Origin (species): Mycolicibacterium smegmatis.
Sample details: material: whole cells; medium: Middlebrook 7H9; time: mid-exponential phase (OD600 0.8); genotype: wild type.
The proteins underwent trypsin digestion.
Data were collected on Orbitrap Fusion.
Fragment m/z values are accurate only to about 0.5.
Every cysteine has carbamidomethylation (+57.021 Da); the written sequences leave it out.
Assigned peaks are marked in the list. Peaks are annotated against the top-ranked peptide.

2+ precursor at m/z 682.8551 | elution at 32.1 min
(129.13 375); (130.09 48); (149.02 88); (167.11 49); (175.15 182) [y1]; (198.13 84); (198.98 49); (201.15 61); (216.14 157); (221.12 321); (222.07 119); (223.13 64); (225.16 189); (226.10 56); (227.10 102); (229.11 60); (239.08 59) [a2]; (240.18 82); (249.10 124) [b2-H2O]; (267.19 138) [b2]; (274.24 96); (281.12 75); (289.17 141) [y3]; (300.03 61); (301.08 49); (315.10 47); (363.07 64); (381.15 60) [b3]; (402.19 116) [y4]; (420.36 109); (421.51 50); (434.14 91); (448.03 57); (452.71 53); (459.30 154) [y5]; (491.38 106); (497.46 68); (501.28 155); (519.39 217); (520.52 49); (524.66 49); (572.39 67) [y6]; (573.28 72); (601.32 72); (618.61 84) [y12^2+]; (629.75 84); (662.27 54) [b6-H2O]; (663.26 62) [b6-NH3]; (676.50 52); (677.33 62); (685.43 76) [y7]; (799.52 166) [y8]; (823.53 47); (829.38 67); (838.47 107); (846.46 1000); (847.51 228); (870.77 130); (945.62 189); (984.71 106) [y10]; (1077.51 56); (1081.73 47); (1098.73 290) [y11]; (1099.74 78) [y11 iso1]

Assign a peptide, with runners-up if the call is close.
EHNNANLIGIGGR 0.99

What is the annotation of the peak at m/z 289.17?
At m/z 289.17: y3, corresponding to the last 3 residues (GGR), charge 1+.